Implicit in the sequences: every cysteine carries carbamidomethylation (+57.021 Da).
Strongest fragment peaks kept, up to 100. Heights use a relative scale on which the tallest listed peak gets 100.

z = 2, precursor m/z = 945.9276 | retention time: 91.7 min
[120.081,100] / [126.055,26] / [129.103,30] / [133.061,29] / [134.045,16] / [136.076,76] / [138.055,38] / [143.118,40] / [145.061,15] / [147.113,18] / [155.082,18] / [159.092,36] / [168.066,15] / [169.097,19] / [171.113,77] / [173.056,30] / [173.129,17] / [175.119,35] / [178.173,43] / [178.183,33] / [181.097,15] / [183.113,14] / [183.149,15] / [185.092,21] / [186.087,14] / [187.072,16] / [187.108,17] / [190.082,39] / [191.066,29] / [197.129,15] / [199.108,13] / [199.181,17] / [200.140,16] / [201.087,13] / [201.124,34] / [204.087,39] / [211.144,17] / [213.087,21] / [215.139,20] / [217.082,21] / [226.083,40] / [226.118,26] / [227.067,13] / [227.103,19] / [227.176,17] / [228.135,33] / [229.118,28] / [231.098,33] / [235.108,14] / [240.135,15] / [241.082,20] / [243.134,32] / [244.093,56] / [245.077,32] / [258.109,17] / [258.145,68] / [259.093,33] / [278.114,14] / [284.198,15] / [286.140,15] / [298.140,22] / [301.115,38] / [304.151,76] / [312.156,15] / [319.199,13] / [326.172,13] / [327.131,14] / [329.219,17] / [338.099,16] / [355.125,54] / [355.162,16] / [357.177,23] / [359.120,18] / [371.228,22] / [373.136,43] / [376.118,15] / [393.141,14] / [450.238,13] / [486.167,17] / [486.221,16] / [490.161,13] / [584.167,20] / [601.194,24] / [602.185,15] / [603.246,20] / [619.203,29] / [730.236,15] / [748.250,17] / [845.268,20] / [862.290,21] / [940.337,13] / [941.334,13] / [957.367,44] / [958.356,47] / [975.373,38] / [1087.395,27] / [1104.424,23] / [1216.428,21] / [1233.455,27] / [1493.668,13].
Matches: {"ENEMDENLEQVSGIIGN": 0.99}
PTMs: none
Explained intensity: 33%
Neutral mass: 1889.841 Da
Stretches of unproven order: E1-N2, M4-D5, Q10-I15
Peak identities: 133.061 (y1), 173.056 (y2-NH3), 190.082 (y2), 226.083 (b2-H2O), 227.067 (b2-NH3), 240.135 (int. SGI-H2O), 244.093 (b2), 258.145 (int. SGI), 284.198 (int. GII), 286.140 (y3-NH3), 355.125 (b3-H2O), 357.177 (int. ENL), 359.120 (int. DEN), 371.228 (int. SGII), 373.136 (b3), 376.118 (int. EMD), 486.167 (b4-H2O), 486.221 (int. ENLE), 490.161 (int. NEMD), 601.194 (b5-H2O), 619.203 (b5), 730.236 (b6-H2O), 748.250 (b6), 845.268 (b7-NH3), 862.290 (b7), 957.367 (b8-H2O), 958.356 (b8-NH3), 975.373 (b8), 1087.395 (b9-NH3), 1104.424 (b9)

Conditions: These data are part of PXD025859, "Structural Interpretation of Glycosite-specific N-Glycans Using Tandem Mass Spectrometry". Conditions of this sample: organism: Mus musculus; material: brain; treatment: sialidase. enzyme=trypsin. Data were collected with HCD fragmentation on Orbitrap Fusion Lumos.